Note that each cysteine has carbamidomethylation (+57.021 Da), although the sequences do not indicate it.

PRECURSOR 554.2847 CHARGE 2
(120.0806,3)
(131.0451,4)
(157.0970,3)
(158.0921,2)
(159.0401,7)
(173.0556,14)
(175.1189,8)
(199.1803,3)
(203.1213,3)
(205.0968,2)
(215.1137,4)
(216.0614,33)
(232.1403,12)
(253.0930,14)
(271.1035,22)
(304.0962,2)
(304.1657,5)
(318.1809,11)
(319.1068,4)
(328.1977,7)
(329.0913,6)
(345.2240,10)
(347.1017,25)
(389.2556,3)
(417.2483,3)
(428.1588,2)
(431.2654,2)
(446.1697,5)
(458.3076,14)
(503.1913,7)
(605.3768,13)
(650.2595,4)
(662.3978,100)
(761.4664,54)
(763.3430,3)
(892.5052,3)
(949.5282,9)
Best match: [+43.0058]-DGMVGFIIGR
Estimated confidence: almost certain, 99%
Lower-ranked matches: none close
Monoisotopic mass: 1106.5543 Da | Explained intensity: 86% | Cleavages seen: 9 of 9 | Source protein: Far upstream element-binding protein 1 (FUBP1, Q96AE4) | Protein positions: 109-118 | Protein's organism: Homo sapiens | Order not shown by the fragments: none
Fragment annotation:
m/z 175.1189: y1+ +R
m/z 232.1403: y2+ +G
m/z 345.2240: y3+ +I
m/z 458.3076: y4+ +I
m/z 605.3768: y5+ +F
m/z 662.3978: y6+ +G
m/z 761.4664: y7+ +V
m/z 892.5052: y8+ +M
m/z 949.5282: y9+ +G
m/z 159.0401: b1+ +[+43.0058]-D
m/z 216.0614: b2+ +G
m/z 347.1017: b3+ +M
m/z 446.1697: b4+ +V
m/z 503.1913: b5+ +G
m/z 650.2595: b6+ +F
m/z 763.3430: b7+ +I
m/z 158.0921: y1-NH3+
m/z 215.1137: y2-NH3+
m/z 328.1977: y3-NH3+
m/z 329.0913: b3-H2O+
m/z 428.1588: b4-H2O+
m/z 131.0451: a1+
m/z 319.1068: a3+
m/z 157.0970: VG internal
m/z 205.0968: GF internal
m/z 304.1657: VGF internal
m/z 318.1809: GFI internal
m/z 417.2483: VGFI internal
m/z 431.2654: GFII internal
m/z 120.0806: Imm-F

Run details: Sample species: Homo sapiens. The sample: clinical group: histologically normal; time: adult; material: CD4+ T cells; extract: basic reversed-phase peptide fractionation; method: basic reversed-phase fractionation, LTQ Orbitrap Elite; fraction: 15. Frag. method: HCD.